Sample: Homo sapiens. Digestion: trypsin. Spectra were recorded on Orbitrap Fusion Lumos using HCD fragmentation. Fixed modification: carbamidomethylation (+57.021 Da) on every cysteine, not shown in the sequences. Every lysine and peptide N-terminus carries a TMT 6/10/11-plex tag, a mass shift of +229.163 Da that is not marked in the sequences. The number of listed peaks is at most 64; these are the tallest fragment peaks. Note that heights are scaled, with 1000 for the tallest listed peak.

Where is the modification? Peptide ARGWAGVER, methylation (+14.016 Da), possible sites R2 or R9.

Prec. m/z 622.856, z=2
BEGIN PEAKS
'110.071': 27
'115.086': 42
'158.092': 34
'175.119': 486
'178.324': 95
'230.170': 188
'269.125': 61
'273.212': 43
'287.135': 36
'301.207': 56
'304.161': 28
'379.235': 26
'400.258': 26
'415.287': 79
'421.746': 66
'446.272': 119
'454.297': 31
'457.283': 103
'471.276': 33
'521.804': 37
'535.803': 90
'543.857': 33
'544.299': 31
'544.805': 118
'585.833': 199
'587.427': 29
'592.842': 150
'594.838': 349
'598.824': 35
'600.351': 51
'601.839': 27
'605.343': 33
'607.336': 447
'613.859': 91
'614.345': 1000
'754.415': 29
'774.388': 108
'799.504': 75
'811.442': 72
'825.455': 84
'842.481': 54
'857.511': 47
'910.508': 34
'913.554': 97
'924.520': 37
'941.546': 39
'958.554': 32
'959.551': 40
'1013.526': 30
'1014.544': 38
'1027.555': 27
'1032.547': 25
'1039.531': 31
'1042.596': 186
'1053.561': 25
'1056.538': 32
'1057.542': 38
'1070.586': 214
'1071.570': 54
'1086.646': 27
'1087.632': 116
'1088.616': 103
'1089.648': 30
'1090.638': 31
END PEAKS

The modification is on R2: AR(me)GWAGVER. The observation of y1 at 175.119, y7 at 774.388 and b8 at 1070.586 is consistent with R2 and inconsistent with R9.

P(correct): 90%
Fragment annotation: 158.09 = y1-NH3; 175.12 = y1; 230.17 = whole tag; 273.21 = a1; 287.14 = y2-NH3; 301.21 = b1; 304.16 = y2; 421.75 = b6^2; 454.30 = b2-NH3; 471.28 = b7^2; 535.80 = b8^2; 613.86 = precursor-H2O^2; 614.35 = precursor-NH3^2; 774.39 = y7; 825.46 = b6-NH3; 842.48 = b6; 913.55 = a7; 924.52 = b7-NH3; 941.55 = b7; 1042.60 = a8; 1053.56 = b8-NH3; 1070.59 = b8